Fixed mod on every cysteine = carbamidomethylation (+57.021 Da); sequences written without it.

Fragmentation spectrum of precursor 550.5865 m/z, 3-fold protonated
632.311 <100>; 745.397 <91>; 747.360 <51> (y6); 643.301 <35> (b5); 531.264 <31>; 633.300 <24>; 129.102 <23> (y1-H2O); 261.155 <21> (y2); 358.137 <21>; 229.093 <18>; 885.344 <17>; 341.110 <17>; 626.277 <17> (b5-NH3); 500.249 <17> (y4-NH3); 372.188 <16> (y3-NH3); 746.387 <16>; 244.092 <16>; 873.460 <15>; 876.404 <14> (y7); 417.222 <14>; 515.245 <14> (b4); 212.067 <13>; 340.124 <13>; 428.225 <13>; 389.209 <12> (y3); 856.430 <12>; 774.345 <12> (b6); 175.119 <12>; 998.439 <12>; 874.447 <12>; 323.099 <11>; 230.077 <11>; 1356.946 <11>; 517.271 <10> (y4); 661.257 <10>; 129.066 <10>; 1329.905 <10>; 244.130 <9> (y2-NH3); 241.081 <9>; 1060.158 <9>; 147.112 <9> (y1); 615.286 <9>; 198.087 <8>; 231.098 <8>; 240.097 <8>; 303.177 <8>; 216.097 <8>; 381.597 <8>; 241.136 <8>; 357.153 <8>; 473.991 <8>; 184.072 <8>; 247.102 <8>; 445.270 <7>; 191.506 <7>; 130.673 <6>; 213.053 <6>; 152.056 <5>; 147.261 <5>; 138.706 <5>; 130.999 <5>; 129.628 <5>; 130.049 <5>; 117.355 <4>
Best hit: KQEEQMETEQQNK 99%
Monoisotopic mass: 1648.7363 Da; Organism: Mus musculus

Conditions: Sample organism: Mus musculus. Sample conditions: material: retina; genotype: wild type; health: healthy; time: postnatal day 38; setting: dark rearing to postnatal day 28, then cyclic light rearing for 9 days; sex: male. Digestion: trypsin. Spectra were recorded on Q Exactive using HCD fragmentation.